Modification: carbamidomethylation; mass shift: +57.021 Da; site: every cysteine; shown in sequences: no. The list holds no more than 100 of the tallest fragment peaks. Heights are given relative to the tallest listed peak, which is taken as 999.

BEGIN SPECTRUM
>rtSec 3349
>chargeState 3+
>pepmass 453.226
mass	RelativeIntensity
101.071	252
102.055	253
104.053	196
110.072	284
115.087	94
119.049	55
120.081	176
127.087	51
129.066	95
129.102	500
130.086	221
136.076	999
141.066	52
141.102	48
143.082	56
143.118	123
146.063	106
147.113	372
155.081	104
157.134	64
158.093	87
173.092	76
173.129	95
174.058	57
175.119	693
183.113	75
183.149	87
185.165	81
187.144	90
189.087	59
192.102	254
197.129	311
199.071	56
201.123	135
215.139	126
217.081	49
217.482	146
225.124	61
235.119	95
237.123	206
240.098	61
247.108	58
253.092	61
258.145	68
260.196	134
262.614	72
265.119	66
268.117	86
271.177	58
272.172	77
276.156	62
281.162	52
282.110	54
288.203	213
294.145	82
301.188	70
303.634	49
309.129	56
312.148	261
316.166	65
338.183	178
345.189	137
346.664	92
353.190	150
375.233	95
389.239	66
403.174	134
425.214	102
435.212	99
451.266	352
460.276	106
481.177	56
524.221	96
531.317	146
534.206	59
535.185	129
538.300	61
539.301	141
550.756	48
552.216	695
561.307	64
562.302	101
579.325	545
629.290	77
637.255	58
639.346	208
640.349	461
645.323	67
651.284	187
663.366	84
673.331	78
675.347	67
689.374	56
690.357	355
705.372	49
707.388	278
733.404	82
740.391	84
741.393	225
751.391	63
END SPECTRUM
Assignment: GNHDGAVQQYIR
How sure: 0.99
Modified residues: none; Molecular formula: C57H88N20O19; Intensity explained: 38%; Bonds covered: 8 of 11; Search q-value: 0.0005; Protein match: Vacuolar protein sorting-associated protein 11 homolog (VPS11, Q9H270); Position in protein: 402-413; Observed mass: 1356.656 Da; Order not shown by the fragments: G1-H3, D4-G5
Peaks accounted for: 136.076 = imm(Y) | 552.216 = b6 | 175.119 = y1 | 579.325 = y4 | 690.357 = y5-NH3 | 451.266 = y3 | 110.072 = imm(H) | 707.388 = y5 | 101.071 = imm(Q) | 288.203 = y2 | 651.284 = b7 | 535.185 = b6-NH3 | 146.063 = b3-H2O^2+ | 562.302 = y4-NH3 | 524.221 = a6 | 158.093 = y1-NH3 | 534.206 = b6-H2O | 271.177 = y2-NH3 | 481.177 = b5 | 309.129 = b3
Probable co-eluting peptide: YTTLSYR [z=2] - 265.119 = b2 | 338.183 = y2 | 425.214 = y3 | 538.300 = y4 | 639.346 = y5 | 740.391 = y6

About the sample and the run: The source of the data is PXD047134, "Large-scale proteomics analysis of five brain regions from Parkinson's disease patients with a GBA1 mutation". Taxonomy: Homo sapiens. Non-targeted proteomics of post-mortem brain tissue from Parkinson's disease patients with a GBA1 mutation, idiopathic Parkinson's disease patients and matched controls. The study asks how protein levels and pathways differ between these groups across five brain regions. Sample conditions: material: brain tissue; clinical group: idiopathic Parkinson's disease. The protein sample was treated with trypsin for digestion. Note that the data were acquired on Q Exactive HF with HCD fragmentation.